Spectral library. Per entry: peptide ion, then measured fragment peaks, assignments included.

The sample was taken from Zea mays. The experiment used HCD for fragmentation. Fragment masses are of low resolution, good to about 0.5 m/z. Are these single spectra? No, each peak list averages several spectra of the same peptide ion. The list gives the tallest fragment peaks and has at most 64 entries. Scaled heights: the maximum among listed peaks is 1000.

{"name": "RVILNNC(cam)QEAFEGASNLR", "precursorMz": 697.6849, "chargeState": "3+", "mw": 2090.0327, "peaks": {"129.28": 201,"130.10": 105,"133.81": 96,"136.02": 105,"147.12": 142,"175.15": [191, "y(1)"],"228.20": [148, "a(2)"],"249.13": 122,"256.16": [107, "b(2)"],"258.20": 100,"275.19": 97,"317.30": 161,"341.29": [139, "a(3)"],"347.27": 133,"355.57": 163,"369.32": [403, "b(3)"],"381.40": 239,"390.35": 148,"410.36": 151,"435.92": [132, "b(7)^2"],"438.30": 662,"454.42": [100, "a(4)"],"472.26": 97,"473.20": 99,"482.41": [422, "b(4)"],"483.30": [108, "b(4) isotope"],"489.43": [185, "y(4)"],"499.63": 123,"523.35": 154,"551.27": 109,"555.68": 125,"560.42": [208, "y(5)"],"564.46": [242, "b(9)^2"],"591.63": 118,"594.48": 174,"596.53": [357, "b(5)"],"597.47": [102, "b(5) isotope"],"599.61": 124,"612.41": 157,"614.41": 123,"617.43": [1000, "y(6)"],"618.38": [215, "y(6) isotope"],"675.46": 131,"679.50": 858,"680.45": 132,"688.80": 142,"710.51": [286, "b(6)"],"711.55": [110, "b(6) isotope"],"728.54": 112,"746.47": [763, "y(7)"],"747.48": [180, "y(7) isotope"],"842.52": [101, "a(7)"],"870.55": [221, "b(7)"],"893.51": [735, "y(8)"],"894.49": [308, "y(8) isotope"],"935.54": 101,"964.56": [463, "y(9)"],"965.51": [174, "y(9) isotope"],"998.62": [179, "b(8)"],"1093.65": [276, "y(10)"],"1094.64": [111, "y(10) isotope"],"1127.58": [225, "b(9)"],"1198.64": [310, "b(10)"],"1199.78": [143, "b(10) isotope"]}}
ID confidence: very high, 99%